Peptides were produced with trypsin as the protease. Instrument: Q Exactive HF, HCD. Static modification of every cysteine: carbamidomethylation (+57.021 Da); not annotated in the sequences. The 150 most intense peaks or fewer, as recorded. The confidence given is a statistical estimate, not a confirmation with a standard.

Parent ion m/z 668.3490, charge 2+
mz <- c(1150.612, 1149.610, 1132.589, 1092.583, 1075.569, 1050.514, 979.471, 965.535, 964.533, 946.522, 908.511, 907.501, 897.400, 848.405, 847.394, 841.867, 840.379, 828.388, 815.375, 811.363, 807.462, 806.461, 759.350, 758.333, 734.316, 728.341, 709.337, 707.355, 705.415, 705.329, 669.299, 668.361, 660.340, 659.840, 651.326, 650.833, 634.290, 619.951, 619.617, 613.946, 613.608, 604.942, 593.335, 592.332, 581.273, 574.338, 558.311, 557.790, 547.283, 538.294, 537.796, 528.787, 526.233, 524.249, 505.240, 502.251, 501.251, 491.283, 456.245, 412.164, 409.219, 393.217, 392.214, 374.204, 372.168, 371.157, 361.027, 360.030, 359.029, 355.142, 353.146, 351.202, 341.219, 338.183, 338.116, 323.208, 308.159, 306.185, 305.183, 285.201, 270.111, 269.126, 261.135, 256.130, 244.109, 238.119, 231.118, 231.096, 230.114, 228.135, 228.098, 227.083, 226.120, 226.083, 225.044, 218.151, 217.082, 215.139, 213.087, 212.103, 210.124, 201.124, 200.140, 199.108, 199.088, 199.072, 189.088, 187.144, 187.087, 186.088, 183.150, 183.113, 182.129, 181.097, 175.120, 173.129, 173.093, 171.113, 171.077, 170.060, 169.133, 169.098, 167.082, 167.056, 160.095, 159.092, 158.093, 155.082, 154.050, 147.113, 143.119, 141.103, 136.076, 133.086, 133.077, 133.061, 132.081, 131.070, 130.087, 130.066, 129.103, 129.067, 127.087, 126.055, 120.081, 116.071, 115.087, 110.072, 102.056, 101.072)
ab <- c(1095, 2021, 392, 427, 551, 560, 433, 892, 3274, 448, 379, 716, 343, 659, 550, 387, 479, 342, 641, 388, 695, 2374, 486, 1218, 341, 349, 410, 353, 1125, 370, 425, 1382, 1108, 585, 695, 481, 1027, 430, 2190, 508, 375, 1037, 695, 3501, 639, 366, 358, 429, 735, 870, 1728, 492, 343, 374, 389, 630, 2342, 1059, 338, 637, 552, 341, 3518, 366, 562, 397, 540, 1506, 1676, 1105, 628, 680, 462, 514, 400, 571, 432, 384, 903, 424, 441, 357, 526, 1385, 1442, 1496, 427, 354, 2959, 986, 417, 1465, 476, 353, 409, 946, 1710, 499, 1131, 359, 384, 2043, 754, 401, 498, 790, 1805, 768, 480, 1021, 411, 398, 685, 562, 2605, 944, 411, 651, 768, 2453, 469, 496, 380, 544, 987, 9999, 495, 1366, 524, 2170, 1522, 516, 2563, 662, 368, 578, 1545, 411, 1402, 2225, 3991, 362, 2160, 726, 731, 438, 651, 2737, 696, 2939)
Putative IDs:
#1 WGQGTTITVSSAK: low
#2 WGQGTTLTVSSAK: low
Peak annotations (top candidate): y1 at 147.113, y2 at 218.151, y3 at 305.183, y4 at 392.214, y5 at 491.283, y6 at 592.332, y7 at 705.415, y8 at 806.461, y9 at 907.501, y10 at 964.533, y11 at 1092.583, y12 at 1149.610, b2 at 244.109, b3 at 372.168, y1-H2O at 129.103, y1-NH3 at 130.087, y2-H2O at 200.140, y2-NH3 at 201.124, y4-H2O at 374.204, y10-H2O at 946.522, y11-NH3 at 1075.569, y11-H2O²⁺ at 537.796, y12-NH3 at 1132.589, b3-NH3 at 355.142, b4-NH3 at 412.164, b8-NH3 at 828.388, p-NH3²⁺ at 659.840, Imm-Q at 101.072, Imm-W at 159.092, Imm-W isotope at 160.095, y3 isotope at 306.185, y4 isotope at 393.217, y11-H2O²⁺ isotope at 538.294, y6 isotope at 593.335, y8 isotope at 807.462, y9 isotope at 908.511, y10 isotope at 965.535, y12 isotope at 1150.612